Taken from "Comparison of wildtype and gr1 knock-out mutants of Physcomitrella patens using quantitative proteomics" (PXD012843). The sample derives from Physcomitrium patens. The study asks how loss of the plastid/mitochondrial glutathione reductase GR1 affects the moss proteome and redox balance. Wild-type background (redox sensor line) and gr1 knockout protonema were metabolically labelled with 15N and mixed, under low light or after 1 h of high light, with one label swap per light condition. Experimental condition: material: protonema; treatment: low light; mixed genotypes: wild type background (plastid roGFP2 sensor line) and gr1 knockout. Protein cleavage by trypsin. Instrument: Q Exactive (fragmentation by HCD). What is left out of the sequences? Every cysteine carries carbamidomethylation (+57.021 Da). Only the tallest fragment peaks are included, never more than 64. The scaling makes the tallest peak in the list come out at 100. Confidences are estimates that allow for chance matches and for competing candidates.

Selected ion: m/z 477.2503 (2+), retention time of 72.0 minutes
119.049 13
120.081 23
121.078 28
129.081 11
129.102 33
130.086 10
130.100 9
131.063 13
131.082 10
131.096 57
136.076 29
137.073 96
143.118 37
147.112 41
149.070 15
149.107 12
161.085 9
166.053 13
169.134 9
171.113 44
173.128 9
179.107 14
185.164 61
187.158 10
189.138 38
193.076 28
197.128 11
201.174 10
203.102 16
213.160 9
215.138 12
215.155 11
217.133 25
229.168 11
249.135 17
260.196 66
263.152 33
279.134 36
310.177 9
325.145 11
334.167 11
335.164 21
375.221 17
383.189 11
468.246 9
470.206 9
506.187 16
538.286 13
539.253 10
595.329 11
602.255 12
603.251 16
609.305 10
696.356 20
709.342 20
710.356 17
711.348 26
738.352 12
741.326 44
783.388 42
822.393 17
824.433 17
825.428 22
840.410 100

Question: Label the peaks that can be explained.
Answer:
- 147.112: y1
- 260.196: y2
- 375.221: y3
- 538.286: y4
- 696.356: y6
- 783.388: y7
- 840.410: y8
- 171.113: b2
- 129.102: y1-H2O
- 130.086: y1-NH3
- 383.189: y7-H2O(2+)
- 822.393: y8-H2O
- 143.118: a2
- 468.246: precursor-H2O(2+)
- 136.076: imm(Y)

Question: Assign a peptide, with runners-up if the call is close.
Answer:
1. LGSGTYDLK, 99%

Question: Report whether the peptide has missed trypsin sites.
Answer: The peptide contains none.

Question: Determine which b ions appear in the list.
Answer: b2.